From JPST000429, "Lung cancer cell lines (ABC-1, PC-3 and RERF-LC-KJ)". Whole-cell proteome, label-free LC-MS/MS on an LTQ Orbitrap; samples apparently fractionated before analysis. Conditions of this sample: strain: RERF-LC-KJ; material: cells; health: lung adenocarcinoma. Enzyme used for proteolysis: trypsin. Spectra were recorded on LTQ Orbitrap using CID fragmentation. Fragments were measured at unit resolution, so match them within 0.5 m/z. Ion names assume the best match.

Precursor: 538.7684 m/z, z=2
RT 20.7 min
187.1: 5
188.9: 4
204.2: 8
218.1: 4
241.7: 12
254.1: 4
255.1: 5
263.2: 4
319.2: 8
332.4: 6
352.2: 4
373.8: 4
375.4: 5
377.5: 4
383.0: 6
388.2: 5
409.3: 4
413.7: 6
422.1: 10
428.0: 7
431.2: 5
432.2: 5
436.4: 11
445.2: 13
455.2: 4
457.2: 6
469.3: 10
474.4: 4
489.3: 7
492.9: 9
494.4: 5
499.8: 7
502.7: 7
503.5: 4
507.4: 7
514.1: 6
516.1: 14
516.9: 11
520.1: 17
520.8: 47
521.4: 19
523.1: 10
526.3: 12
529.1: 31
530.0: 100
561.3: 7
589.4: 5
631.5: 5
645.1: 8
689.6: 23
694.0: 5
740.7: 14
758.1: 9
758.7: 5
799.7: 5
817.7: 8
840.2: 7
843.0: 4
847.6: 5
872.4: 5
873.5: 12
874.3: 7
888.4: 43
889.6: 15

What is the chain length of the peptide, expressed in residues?
10 residues.

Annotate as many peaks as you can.
204.2 = y2, 319.2 = y3, 561.3 = y5, 689.6 = y6, 888.4 = y8, 388.2 = b4, 516.1 = b5, 873.5 = b8, 187.1 = y2-NH3, 530.0 = precursor-H2O++, 889.6 = y8 13C

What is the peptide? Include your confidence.
* STAQQELDGK	firm, 99%